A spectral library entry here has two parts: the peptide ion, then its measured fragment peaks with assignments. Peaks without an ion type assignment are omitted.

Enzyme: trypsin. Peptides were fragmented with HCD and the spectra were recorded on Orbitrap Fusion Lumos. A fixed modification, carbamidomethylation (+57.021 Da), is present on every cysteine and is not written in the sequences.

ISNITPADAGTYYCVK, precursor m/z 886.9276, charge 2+
1458.69: 342 "y13"
1345.61: 3537 "y12"
1327.60: 172 "y12-H2O"
1244.56: 9999 "y11"
1226.55: 425 "y11-H2O"
1147.51: 803 "y10"
1076.47: 810 "y9"
961.44: 1597 "y8"
890.41: 923 "y7"
833.39: 393 "y6"
732.34: 712 "y5"
673.31: 283 "y12(2+)"
664.30: 130 "y12-H2O(2+)"
622.78: 741 "y11(2+)"
569.27: 1022 "y4"
529.30: 920 "b5"
513.23: 241 "internal-PADAGT"
512.27: 195 "b5-NH3"
511.29: 712 "b5-H2O"
501.30: 265 "a5"
487.16: 108 "internal-YYC"
428.25: 701 "b4"
416.21: 949 "internal-SNIT"
412.18: 151 "internal-PADAG"
406.21: 745 "y3"
400.26: 1349 "a4"
383.23: 221 "internal-ITPA"
355.16: 266 "internal-PADA"
329.18: 496 "internal-NIT"
324.10: 119 "internal-YC"
315.17: 2472 "b3"
311.17: 432 "internal-NIT-H2O"
297.16: 1114 "b3-H2O"
287.17: 245 "a3"
284.12: 436 "internal-PAD"
270.14: 301 "internal-TPA"
246.18: 157 "y2"
228.13: 350 "internal-NI"
215.14: 436 "internal-IT"
202.08: 844 "internal-SN"
201.12: 301 "b2"
200.14: 813 "internal-NI-CO"
197.13: 154 "internal-IT-H2O"
187.14: 204 "internal-IT-CO"
183.11: 209 "b2-H2O"
173.13: 144 "a2"
169.10: 140 "internal-PA"
147.11: 137 "y1"
Match confidence: very strong

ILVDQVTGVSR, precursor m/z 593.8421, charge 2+
1073.59: 1125 "y10"
960.51: 9999 "y9"
861.44: 8168 "y8"
844.41: 346 "y8-NH3"
746.41: 2252 "y7"
729.39: 390 "y7-NH3"
668.40: 300 "b6"
618.35: 1985 "y6"
519.29: 3615 "y5"
480.76: 311 "y9(2+)"
456.24: 560 "internal-LVDQ"
431.23: 255 "y8(2+)"
418.24: 1056 "y4"
343.16: 564 "internal-VDQ"
326.24: 451 "b3"
262.15: 466 "y2"
258.14: 241 "internal-VTG"
244.09: 333 "internal-DQ"
227.17: 5678 "b2"
215.10: 377 "internal-VD"
201.12: 272 "internal-VT"
199.18: 5912 "a2"
187.11: 316 "internal-VS"
183.11: 260 "internal-VT-H2O"
175.12: 691 "y1"
Match confidence: very strong

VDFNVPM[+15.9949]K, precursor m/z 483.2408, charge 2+
866.41: 2751 "y7"
802.41: 2148 "y7-CH4SO"
751.38: 2807 "y6"
687.38: 1753 "y6-CH4SO"
604.31: 1082 "y5"
490.27: 1659 "y4"
476.21: 632 "b4"
426.27: 547 "y4-CH4SO"
391.20: 9999 "y3"
377.14: 579 "internal-DFN"
373.19: 656 "y3-H2O"
327.20: 2170 "y3-CH4SO"
294.15: 418 "y2"
263.10: 372 "internal-DF"
262.12: 989 "internal-FN"
245.09: 1362 "internal-PM[+15.9949]"
235.11: 490 "internal-DF-CO"
215.10: 2976 "b2"
187.11: 3164 "a2"
147.11: 1217 "y1"
130.09: 505 "y1-NH3"
129.10: 1251 "y1-H2O"
120.08: 3842 "immonium F"
Match confidence: very strong

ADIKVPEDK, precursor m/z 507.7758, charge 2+
943.50: 429 "y8"
868.44: 574 "b8"
828.48: 1488 "y7"
753.41: 1183 "b7"
725.42: 196 "a7"
715.40: 4895 "y6"
697.39: 283 "y6-H2O"
624.37: 211 "b6"
587.30: 7672 "y5"
569.29: 855 "y5-H2O"
527.32: 4480 "b5"
499.32: 399 "a5"
498.77: 572 "precursor-H2O(2+)"
488.23: 9999 "y4"
472.26: 1356 "y8(2+)"
470.22: 746 "y4-H2O"
456.28: 302 "internal-DIKV"
441.20: 278 "internal-VPED"
428.25: 1130 "b4"
414.74: 6410 "y7(2+)"
410.24: 469 "b4-H2O"
391.18: 511 "y3"
373.17: 303 "y3-H2O"
358.20: 1447 "y6(2+)"
349.69: 212 "y6-NH3(2+)"
342.13: 684 "internal-PED"
341.25: 787 "internal-IKV"
300.15: 639 "b3"
262.14: 4872 "y2"
245.11: 384 "y2-NH3"
244.13: 401 "y2-H2O"
242.19: 1901 "internal-IK"
227.10: 241 "internal-PE"
197.13: 642 "internal-VP"
187.07: 1177 "b2"
169.13: 245 "internal-VP-CO"
159.08: 690 "a2"
147.11: 3584 "y1"
130.09: 1521 "y1-NH3"
129.10: 8770 "y1-H2O"
Match confidence: very strong